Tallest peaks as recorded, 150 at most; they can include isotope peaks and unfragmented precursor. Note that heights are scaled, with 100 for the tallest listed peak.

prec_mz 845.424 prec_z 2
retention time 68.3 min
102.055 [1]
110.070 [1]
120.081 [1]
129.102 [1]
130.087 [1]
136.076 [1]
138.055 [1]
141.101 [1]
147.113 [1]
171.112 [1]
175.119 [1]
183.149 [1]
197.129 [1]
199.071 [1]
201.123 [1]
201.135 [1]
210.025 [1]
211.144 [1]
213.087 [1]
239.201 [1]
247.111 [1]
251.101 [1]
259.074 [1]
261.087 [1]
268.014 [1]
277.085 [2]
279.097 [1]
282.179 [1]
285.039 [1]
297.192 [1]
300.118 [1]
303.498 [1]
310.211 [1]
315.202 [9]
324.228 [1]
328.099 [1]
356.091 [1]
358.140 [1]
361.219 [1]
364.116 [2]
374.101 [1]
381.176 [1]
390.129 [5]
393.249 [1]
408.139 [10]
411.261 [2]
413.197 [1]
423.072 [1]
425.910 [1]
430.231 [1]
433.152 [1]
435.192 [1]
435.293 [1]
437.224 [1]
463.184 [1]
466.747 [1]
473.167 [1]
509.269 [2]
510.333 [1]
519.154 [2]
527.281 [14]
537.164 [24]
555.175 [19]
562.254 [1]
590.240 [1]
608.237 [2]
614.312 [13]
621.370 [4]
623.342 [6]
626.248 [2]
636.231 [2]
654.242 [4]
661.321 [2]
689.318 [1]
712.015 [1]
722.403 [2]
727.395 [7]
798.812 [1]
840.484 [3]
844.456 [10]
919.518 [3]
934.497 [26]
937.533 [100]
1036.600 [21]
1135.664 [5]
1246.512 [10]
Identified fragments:
147.11 → y1 +K
315.20 → y3 +PA
430.23 → y4 +D
527.28 → y5 +P
614.31 → y6 +S
727.40 → y7 +L
840.48 → y8 +I
937.53 → y9 +P
1036.60 → y10 +V
1135.66 → y11 +V
279.10 → b2 +(fo)-YS
408.14 → b3 +E
555.18 → b4 +M(ox)
654.24 → b5 +V
129.10 → y1-H2O
130.09 → y1-NH3
201.12 → y2-NH3
297.19 → y3-H2O
413.20 → y4-NH3
509.27 → y5-H2O
919.52 → y9-H2O
261.09 → b2-H2O
390.13 → b3-H2O
537.16 → b4-H2O
636.23 → b5-H2O
251.10 → a2
626.25 → a5
183.15 → PI-CO internal
197.13 → VP internal
211.14 → PI internal
213.09 → PD internal
247.11 → M(ox)V internal
259.07 → EM(ox)-H2O internal
277.09 → EM(ox) internal
300.12 → SPD internal
310.21 → VPI internal
324.23 → PIL internal
364.12 → SEM(ox) internal
381.18 → PDPA internal
411.26 → PILS internal
463.18 → SEM(ox)V internal
623.34 → PILSPD internal
102.06 → E immonium
136.08 → Y immonium
First choice: (fo)-YSEM(ox)VVPILSPDPAK
Probability: 85%
Other candidates: none in contention
Elemental formula: C76H120N16O25S | Calculated monoisotopic mass: 1688.8331 Da | Cleavages seen: 12 of 14 | Taxon: Chlamydomonas reinhardtii | Measured neutral mass: 1688.833 Da

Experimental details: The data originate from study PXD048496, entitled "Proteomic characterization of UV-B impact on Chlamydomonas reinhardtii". The analysed material came from Chlamydomonas reinhardtii. Conditions of this sample: material: cells, membrane-enriched pellet; treatment: control (UV-B blocked); time: 16 h; medium: High Salt Medium. Protease used: trypsin. Note that the instrument was Q Exactive HF.